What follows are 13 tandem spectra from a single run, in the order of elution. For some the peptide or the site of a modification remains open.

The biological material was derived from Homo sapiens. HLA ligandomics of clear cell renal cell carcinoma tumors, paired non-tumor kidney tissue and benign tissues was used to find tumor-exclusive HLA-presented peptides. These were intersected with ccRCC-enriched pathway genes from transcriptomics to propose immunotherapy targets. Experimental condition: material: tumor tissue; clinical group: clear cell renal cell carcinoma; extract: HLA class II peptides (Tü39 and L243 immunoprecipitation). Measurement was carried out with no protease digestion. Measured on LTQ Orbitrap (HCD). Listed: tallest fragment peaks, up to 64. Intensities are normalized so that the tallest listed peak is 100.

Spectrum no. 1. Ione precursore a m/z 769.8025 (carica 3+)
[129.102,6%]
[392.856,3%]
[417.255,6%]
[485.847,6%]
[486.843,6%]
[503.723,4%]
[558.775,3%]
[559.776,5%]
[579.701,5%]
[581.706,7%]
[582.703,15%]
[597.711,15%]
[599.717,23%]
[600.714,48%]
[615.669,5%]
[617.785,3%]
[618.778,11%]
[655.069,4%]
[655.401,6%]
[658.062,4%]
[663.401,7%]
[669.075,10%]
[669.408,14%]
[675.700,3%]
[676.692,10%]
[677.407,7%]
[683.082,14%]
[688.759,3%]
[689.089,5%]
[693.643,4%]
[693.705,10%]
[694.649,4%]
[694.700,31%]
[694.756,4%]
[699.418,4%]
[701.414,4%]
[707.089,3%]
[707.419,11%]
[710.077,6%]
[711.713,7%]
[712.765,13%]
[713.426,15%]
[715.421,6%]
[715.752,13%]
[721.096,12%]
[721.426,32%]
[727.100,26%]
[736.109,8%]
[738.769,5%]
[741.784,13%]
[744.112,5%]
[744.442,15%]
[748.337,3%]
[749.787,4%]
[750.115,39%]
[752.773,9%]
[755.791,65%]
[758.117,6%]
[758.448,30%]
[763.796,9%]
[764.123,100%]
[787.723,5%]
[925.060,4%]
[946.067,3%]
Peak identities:
417.255,y3 +RNK
946.067,b15²⁺
129.102,y1-H2O
763.796,prec-H2O³⁺
764.123,prec-NH3³⁺
What it could be: {"RLRRQPKYPRKSAPRRNK": 0.60, "other": 0.40}

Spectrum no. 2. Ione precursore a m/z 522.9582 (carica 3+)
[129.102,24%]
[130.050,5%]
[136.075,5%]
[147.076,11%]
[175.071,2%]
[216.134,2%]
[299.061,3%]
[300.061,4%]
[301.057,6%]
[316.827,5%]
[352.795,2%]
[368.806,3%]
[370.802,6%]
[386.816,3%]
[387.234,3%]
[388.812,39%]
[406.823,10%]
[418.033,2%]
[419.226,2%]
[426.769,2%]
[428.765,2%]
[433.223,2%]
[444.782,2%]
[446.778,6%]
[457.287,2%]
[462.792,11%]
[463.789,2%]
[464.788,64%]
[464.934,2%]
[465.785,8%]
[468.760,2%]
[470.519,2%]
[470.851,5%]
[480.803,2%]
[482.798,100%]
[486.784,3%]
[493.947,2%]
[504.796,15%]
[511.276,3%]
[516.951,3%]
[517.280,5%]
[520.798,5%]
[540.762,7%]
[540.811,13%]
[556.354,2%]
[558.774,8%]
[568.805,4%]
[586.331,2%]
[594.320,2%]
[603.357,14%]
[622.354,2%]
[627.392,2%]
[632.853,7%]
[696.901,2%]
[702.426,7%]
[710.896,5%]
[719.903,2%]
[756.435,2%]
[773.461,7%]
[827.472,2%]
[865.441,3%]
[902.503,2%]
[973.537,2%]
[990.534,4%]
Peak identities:
147.076,y1 +Q
603.357,y5
702.426,y6 +V
773.461,y7 +A
387.234,y7²⁺
902.503,y8 +E
973.537,y9 +A
568.805,y10²⁺ +Y
632.853,y11²⁺ +K
696.901,y12²⁺ +K
464.934,y12³⁺
493.947,y13³⁺ +S
175.071,b2 +SS
216.134,b4²⁺ +KK
594.320,b5 +Y
865.441,b8 +AEA
433.223,b8²⁺
710.896,b13²⁺
130.050,y1-NH3
586.331,y5-NH3
756.435,y7-NH3
516.951,prec-H2O³⁺
517.280,prec-NH3³⁺
136.075,immonium Y
What it could be: {"SSKKYAEAVTRAKQ": 0.99}
Theoretical neutral mass: 1565.8526 Da
Precursor mass error: +0.1 ppm

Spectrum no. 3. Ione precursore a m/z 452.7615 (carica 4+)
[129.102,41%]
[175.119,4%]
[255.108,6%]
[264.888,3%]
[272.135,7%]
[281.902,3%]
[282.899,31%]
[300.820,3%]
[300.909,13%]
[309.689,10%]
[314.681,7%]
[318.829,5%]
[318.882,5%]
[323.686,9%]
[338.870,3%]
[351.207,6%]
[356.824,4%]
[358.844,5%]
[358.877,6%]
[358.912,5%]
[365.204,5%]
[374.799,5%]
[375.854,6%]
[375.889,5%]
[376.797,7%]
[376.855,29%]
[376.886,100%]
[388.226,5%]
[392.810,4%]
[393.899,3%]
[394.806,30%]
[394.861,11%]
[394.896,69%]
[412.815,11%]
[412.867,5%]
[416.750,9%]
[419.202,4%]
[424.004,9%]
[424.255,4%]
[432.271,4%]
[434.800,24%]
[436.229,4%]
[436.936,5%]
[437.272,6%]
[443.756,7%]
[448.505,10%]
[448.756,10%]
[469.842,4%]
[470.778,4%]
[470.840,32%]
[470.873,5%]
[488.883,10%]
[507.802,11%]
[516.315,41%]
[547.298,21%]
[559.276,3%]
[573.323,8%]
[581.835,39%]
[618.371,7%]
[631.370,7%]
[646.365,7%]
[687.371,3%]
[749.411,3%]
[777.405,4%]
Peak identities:
175.119,y1 +R
416.750,y6²⁺
516.315,y8²⁺ +KA
581.835,y9²⁺ +M
388.226,y9³⁺
631.370,y10²⁺ +V
424.004,y13⁴⁺ +RFK
272.135,b2 +DR
419.202,b3 +F
547.298,b4 +K
646.365,b5 +V
323.686,b5²⁺
777.405,b6 +M
559.276,y4-NH3
687.371,y5-NH3
443.756,y7-NH3²⁺
507.802,y8-NH3²⁺
573.323,y9-NH3²⁺
255.108,b2-NH3
314.681,b5-H2O²⁺
618.371,a5
749.411,a6
448.505,prec-NH3⁴⁺
432.271,internal-RFK
424.255,y13⁴⁺ iso1
448.756,prec-NH3⁴⁺ iso1
What it could be: {"DRFKVMKAKKMRNR": 0.99}
Theoretical neutral mass: 1807.0185 Da
Precursor mass error: -0.9 ppm

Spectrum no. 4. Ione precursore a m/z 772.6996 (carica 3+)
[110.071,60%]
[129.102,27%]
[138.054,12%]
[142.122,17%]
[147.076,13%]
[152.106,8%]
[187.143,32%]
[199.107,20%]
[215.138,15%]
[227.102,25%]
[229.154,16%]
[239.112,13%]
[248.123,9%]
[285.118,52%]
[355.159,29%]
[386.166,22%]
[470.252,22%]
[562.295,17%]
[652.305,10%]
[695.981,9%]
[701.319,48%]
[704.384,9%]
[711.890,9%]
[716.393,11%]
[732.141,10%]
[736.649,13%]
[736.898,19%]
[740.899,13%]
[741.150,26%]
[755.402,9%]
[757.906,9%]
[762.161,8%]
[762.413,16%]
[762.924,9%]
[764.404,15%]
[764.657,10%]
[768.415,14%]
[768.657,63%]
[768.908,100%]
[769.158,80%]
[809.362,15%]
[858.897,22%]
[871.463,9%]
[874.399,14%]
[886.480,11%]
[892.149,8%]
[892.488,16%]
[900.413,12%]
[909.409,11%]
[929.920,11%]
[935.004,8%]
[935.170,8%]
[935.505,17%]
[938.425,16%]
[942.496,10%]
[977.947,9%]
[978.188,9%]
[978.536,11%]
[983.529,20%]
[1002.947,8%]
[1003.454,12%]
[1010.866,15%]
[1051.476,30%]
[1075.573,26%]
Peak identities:
285.118,y2 +HE
386.166,y3 +T
874.399,y14²⁺
938.425,y15²⁺ +Q
1002.947,y16²⁺ +E
1051.476,y17²⁺ +P
701.319,y17³⁺
215.138,b2 +LT
929.920,y15-NH3²⁺
187.143,a2
355.159,internal-PEQ
110.071,immonium H
1003.454,y16²⁺ iso1
What it could be: {"LTPEQWKSHRSYSCQVTHE": 0.90}
Theoretical neutral mass: 2315.0753 Da
Precursor mass error: +0.7 ppm

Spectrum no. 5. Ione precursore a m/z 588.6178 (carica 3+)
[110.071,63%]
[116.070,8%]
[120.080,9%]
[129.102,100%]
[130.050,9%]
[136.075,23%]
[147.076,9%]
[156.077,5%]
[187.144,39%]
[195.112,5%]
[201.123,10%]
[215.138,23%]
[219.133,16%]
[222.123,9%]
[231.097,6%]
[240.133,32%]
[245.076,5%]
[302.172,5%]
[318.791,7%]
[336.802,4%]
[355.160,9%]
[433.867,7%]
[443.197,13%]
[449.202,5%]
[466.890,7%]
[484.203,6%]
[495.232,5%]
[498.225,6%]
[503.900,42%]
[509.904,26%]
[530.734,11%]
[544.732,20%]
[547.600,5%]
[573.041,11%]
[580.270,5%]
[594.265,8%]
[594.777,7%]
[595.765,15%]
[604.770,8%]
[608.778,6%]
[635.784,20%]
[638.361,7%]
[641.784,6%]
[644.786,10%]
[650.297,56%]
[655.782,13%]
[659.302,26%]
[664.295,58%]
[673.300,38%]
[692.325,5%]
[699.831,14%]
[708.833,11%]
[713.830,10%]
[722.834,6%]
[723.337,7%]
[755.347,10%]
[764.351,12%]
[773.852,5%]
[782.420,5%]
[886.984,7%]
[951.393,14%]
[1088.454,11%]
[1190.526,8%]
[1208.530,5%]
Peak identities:
219.133,y2 +LS
1208.530,b10
604.770,b10²⁺
673.300,b11²⁺ +H
722.834,b12²⁺ +V
201.123,y2-H2O
302.172,y3-H2O
240.133,b2-H2O
355.160,b3-H2O
484.203,b4-H2O
1190.526,b10-H2O
595.765,b10-H2O²⁺
664.295,b11-H2O²⁺
713.830,b12-H2O²⁺
764.351,b13-H2O²⁺
110.071,immonium H
136.075,immonium Y
723.337,b12²⁺ iso1
What it could be: {"EKDEYACRVNHVTLS": 0.90}
Theoretical neutral mass: 1762.8308 Da
Precursor mass error: +0.4 ppm

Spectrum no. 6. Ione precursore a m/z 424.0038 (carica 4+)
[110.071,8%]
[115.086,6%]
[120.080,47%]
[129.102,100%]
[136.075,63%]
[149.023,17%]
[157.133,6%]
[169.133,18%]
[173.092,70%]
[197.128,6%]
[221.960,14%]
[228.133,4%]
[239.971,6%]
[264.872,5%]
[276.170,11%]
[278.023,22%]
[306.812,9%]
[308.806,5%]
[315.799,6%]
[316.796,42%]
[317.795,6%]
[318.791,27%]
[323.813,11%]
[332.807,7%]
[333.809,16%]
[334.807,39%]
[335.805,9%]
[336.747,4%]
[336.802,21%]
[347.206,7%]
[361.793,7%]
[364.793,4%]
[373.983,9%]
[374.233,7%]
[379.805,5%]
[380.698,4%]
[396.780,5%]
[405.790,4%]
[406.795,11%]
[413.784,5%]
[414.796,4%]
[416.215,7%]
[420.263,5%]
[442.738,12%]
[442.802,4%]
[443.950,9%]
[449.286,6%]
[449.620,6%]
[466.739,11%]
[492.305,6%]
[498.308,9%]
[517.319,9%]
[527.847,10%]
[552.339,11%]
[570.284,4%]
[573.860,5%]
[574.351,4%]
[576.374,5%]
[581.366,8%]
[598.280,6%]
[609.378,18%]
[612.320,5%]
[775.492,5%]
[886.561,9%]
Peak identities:
173.092,y2 +PG
276.170,b2 +FK
347.206,b3 +A
517.319,b9²⁺
581.366,b10²⁺ +K
420.263,b11³⁺ +P
120.080,immonium F
136.075,immonium Y
What it could be: {"FKAIKARFAKPVYPG": 0.90}
Theoretical neutral mass: 1691.9875 Da
Precursor mass error: -0.8 ppm

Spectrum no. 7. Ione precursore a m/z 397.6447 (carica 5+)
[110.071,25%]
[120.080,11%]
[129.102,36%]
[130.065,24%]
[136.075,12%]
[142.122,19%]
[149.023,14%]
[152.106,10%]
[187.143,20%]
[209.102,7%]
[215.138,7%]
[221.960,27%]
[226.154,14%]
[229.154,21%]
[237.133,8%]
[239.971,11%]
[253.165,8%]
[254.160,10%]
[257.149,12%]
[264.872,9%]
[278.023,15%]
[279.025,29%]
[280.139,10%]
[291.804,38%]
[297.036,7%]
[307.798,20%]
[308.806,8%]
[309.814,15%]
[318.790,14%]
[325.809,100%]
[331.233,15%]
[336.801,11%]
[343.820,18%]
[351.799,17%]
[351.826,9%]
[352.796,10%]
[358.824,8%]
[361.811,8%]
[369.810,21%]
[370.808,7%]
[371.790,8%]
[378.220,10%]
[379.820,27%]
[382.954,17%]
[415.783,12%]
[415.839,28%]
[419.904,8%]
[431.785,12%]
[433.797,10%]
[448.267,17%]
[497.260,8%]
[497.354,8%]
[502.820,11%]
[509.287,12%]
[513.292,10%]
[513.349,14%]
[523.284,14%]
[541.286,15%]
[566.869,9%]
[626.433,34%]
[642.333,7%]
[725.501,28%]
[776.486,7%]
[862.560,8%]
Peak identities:
229.154,y2 +PI
513.349,y4 +RK
626.433,y5 +L
725.501,y6 +V
862.560,y7 +H
431.785,y7²⁺
502.820,y9²⁺ +AA
566.869,y10²⁺ +K
215.138,b2 +LT
187.143,a2
110.071,immonium H
What it could be: {"LTPRWTPKAAHVLRKPI": 0.99}
Theoretical neutral mass: 1983.1894 Da
Precursor mass error: -1.2 ppm

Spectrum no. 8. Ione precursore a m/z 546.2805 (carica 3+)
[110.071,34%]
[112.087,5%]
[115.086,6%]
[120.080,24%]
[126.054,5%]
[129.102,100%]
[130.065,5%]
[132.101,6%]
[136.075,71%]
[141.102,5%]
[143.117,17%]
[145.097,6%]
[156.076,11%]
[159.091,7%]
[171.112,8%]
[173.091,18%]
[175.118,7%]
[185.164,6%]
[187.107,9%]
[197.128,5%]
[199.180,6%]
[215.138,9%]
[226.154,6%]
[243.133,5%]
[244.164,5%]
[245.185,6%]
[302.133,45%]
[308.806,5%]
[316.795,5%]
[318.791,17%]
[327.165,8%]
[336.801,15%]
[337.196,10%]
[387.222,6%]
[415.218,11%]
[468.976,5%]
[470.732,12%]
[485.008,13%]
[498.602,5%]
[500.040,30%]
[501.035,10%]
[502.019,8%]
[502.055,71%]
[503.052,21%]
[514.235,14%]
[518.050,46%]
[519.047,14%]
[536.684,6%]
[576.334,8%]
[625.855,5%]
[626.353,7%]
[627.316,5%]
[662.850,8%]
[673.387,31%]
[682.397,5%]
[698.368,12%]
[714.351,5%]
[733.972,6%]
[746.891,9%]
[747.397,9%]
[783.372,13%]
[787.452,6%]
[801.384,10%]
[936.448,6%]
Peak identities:
576.334,y6
673.387,y7 +P
337.196,y7²⁺
514.235,b4
627.316,b5 +L
714.351,b6 +S
801.384,b7 +S
129.102,y1-H2O
783.372,b7-H2O
112.087,immonium R-NH3
136.075,immonium Y
What it could be: {"DRNQLSSYPSAALSK": 0.90}
Theoretical neutral mass: 1635.8216 Da
Precursor mass error: -1.2 ppm

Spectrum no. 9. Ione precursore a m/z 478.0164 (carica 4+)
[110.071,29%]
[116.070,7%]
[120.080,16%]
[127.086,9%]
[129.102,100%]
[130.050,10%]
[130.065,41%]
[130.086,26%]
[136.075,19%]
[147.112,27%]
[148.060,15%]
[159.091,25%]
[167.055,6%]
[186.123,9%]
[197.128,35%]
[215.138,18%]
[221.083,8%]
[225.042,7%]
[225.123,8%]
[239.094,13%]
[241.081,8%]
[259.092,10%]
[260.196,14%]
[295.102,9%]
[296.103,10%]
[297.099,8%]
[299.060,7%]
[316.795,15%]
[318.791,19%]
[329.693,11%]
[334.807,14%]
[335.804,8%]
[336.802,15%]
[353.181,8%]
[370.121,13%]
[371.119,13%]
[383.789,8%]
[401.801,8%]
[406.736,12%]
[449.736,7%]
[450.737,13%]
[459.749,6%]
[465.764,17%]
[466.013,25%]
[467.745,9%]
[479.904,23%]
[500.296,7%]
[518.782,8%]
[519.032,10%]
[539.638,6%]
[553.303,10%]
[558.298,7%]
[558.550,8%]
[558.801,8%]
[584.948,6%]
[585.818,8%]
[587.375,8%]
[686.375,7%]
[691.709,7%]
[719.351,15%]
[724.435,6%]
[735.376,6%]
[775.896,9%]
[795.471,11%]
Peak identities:
147.112,y1 +K
260.196,y2 +I
587.375,y5 +DLV
724.435,y6 +H
795.471,y7 +A
186.123,b2 +GK
500.296,b4 +KW
686.375,b5 +W
719.351,b12²⁺
479.904,b12³⁺
775.896,b13²⁺ +L
129.102,y1-H2O
130.086,y1-NH3
553.303,y10-NH3²⁺
110.071,immonium H
159.091,immonium W
What it could be: {"GKKWWTQAQAHDLVIK": 0.99}
Theoretical neutral mass: 1908.0370 Da
Precursor mass error: -0.3 ppm

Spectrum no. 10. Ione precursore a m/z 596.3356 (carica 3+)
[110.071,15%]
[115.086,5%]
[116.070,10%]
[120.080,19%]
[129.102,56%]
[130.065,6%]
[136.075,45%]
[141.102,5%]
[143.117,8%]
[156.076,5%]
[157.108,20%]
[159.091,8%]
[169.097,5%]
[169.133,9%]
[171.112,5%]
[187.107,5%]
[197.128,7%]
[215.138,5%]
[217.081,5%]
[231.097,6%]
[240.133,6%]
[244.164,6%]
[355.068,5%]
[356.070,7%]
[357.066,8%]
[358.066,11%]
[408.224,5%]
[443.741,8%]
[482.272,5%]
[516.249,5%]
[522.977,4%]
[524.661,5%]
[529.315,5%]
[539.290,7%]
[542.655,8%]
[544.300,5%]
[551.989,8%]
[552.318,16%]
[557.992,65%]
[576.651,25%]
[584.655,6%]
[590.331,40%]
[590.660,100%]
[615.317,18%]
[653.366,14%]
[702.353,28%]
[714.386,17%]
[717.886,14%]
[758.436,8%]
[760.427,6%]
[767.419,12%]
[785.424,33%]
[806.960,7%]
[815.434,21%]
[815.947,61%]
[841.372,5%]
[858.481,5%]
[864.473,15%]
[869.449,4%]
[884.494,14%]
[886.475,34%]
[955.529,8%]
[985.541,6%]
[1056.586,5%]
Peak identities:
653.366,y12²⁺
717.886,y13²⁺ +E
767.419,y14²⁺ +V
815.947,y15²⁺ +P
544.300,y15³⁺
482.272,b4
539.290,b5 +G
702.353,b6 +Y
815.434,b7 +L
408.224,b7²⁺
886.475,b8 +A
443.741,b8²⁺
985.541,b9 +V
1056.586,b10 +A
516.249,y4-NH3
615.317,y5-NH3
714.386,y6-NH3
785.424,y7-NH3
884.494,y8-NH3
955.529,y9-NH3
869.449,b8-NH3
858.481,a8
590.331,prec-H2O³⁺
590.660,prec-NH3³⁺
143.117,internal-AV-CO
169.133,internal-PV-CO
171.112,internal-AV
197.128,internal-PV
136.075,immonium Y
What it could be: {"RPVEGYLAVAVVRRSD": 0.99}
Theoretical neutral mass: 1785.9850 Da
Precursor mass error: +0.0 ppm

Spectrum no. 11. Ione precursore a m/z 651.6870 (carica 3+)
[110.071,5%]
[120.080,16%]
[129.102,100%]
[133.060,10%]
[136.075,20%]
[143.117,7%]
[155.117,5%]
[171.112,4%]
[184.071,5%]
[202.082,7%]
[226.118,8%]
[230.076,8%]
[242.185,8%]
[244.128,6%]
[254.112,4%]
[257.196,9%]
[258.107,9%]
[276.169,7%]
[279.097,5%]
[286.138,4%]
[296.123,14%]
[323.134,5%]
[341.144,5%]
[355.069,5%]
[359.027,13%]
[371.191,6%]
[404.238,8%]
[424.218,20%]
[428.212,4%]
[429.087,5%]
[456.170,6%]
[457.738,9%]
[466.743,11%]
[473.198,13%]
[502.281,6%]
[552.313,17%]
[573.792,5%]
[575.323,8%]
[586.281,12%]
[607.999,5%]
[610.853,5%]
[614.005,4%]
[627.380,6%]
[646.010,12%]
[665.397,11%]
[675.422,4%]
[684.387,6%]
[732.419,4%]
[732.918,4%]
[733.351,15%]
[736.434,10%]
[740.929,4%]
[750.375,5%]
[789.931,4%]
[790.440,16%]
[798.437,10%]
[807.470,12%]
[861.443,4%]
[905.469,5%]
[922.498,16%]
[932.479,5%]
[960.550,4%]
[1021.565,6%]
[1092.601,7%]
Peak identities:
133.060,y1 +N
296.123,y2 +Y
424.218,y3 +K
552.313,y4 +K
665.397,y5 +L
736.434,y6 +A
807.470,y7 +A
404.238,y7²⁺
922.498,y8 +D
1021.565,y9 +V
1092.601,y10 +A
610.853,y11²⁺ +K
684.387,y12²⁺ +F
740.929,y13²⁺ +L
798.437,y14²⁺ +D
230.076,b2 +ND
473.198,b4 +KD
586.281,b5 +L
733.351,b6 +F
861.443,b7 +K
932.479,b8 +A
466.743,b8²⁺
573.792,b10²⁺ +VD
279.097,y2-NH3
790.440,y7-NH3
905.469,y8-NH3
502.281,y9-H2O²⁺
732.419,y13-NH3²⁺
789.931,y14-NH3²⁺
341.144,b3-NH3
456.170,b4-NH3
457.738,b8-H2O²⁺
202.082,a2
646.010,prec-NH3³⁺
143.117,internal-AV-CO
171.112,internal-AV
242.185,internal-LK
244.128,internal-DK
257.196,internal-KK
258.107,internal-DAA
276.169,internal-FK
286.138,internal-AVD
371.191,internal-DAAL
120.080,immonium F
136.075,immonium Y
732.918,y13-NH3²⁺ iso1
What it could be: {"NDKDLFKAVDAALKKYN": 0.99}
Theoretical neutral mass: 1952.0367 Da
Precursor mass error: +1.3 ppm

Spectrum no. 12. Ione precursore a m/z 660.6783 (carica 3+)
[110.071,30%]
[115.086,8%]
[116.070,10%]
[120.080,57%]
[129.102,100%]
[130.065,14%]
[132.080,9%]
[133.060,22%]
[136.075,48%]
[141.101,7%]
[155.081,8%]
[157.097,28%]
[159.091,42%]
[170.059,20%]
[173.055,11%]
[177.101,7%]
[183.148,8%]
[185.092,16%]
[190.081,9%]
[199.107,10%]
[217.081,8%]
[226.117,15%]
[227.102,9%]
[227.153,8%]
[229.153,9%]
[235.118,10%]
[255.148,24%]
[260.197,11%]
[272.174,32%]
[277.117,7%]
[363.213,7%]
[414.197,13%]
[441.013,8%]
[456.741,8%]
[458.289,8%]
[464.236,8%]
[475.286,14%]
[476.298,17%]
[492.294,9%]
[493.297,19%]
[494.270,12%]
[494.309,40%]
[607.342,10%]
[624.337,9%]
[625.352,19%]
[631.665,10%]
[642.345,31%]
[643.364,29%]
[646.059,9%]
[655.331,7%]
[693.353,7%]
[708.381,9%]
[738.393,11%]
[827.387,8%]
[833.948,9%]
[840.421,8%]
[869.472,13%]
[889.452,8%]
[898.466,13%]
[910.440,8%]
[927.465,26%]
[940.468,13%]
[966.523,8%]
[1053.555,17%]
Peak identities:
133.060,y1 +N
190.081,y2 +G
693.353,y6
927.465,y8 +PH
464.236,y8²⁺
833.948,y14²⁺
898.466,y15²⁺ +E
631.665,y16³⁺ +P
185.092,b2 +SP
827.387,b7
414.197,b7²⁺
940.468,b8 +L
1053.555,b9 +L
708.381,b12²⁺ +PHK
173.055,y2-NH3
910.440,y8-NH3
157.097,a2
363.213,internal-PHK
476.298,internal-LPHK
738.393,internal-PHKVFE
110.071,immonium H
120.080,immonium F
What it could be: {"SPEDLERLLPHKVFEGN": 0.99}
Theoretical neutral mass: 1979.0112 Da
Precursor mass error: +0.9 ppm

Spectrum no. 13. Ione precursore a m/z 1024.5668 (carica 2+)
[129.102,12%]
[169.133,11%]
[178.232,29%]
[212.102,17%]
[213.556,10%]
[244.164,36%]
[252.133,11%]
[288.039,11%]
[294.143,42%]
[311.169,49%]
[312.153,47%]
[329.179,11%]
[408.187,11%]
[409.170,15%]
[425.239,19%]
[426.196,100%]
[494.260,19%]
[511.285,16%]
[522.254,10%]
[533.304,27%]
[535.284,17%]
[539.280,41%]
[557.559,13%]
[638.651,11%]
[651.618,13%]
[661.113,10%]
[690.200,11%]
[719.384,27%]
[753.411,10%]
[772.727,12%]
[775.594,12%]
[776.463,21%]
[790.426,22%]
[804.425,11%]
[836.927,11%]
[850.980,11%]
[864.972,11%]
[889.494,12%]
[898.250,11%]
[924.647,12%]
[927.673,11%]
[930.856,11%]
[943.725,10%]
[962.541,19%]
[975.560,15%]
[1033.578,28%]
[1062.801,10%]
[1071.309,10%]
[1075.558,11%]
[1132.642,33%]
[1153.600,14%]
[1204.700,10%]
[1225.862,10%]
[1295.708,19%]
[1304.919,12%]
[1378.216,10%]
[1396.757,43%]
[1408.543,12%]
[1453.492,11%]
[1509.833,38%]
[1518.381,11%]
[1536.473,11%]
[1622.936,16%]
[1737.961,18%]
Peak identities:
244.164,y2 +PK
535.284,y5 +SGF
776.463,y7 +KI
962.541,y8 +W
1033.578,y9 +A
1132.642,y10 +V
1295.708,y11 +Y
1396.757,y12 +T
1509.833,y13 +L
1622.936,y14 +I
1737.961,y15 +D
212.102,b2 +NP
311.169,b3 +V
426.196,b4 +D
539.280,b5 +I
753.411,b7 +LT
129.102,y1-H2O
294.143,b3-NH3
408.187,b4-H2O
409.170,b4-NH3
522.254,b5-NH3
511.285,a5
312.153,internal-PVD
425.239,internal-PVDI
What it could be: {"NPVDILTYVAWKISGFPK": 0.70, "NPVDILTYVAWKLSGFPK": 0.30}
The sequence fits with Ile and with Leu.